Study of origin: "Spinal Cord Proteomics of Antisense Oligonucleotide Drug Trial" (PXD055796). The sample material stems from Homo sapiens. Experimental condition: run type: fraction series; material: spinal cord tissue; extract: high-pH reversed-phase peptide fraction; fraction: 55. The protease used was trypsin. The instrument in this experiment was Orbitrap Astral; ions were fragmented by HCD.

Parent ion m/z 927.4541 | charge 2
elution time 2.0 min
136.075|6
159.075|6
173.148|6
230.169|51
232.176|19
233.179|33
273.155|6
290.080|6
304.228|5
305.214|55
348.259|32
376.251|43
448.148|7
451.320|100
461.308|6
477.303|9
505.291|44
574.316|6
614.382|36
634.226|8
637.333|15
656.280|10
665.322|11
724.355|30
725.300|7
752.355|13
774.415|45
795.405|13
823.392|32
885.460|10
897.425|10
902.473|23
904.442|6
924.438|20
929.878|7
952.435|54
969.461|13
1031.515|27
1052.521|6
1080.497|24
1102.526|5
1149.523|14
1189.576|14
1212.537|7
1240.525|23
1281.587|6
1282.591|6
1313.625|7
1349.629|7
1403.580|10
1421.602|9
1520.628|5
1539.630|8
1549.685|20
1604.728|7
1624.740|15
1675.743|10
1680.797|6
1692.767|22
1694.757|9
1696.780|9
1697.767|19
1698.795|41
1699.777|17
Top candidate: (+304.21)-AEC(+57.02)SAEQC(+57.02)YK(+304.21)
P(correct): 0.99
Elemental formula: C65[13C]14H126N16[15N]4O26S2; Monoisotopic mass: 1852.8945 Da; Mass error: -0.4 ppm; Share of listed intensity explained: 58%; Bonds covered: 9 of 9; From protein: NADP-dependent malic enzyme (ME1, P48163); Position in protein: 413-422; Order not fixed by the main ion series: none
Matched peaks: 136.075 imm Y; 159.075 internal SA; 290.080 internal EC(+57.02); 305.214 cleaved tag; 348.259 a_1; 376.251 b_1; 448.148 internal EC(+57.02)SA; 451.320 y_1; 477.303 a_2; 505.291 b_2; 614.382 y_2; 637.333 a_3; 665.322 b_3; 752.355 b_4; 774.415 y_3; 823.392 b_5; 902.473 y_4; 924.438 a_6; 952.435 b_6; 1031.515 y_5; 1080.497 b_7; 1189.576 y_7; 1212.537 a_8; 1240.525 b_8; 1349.629 y_8; 1403.580 b_9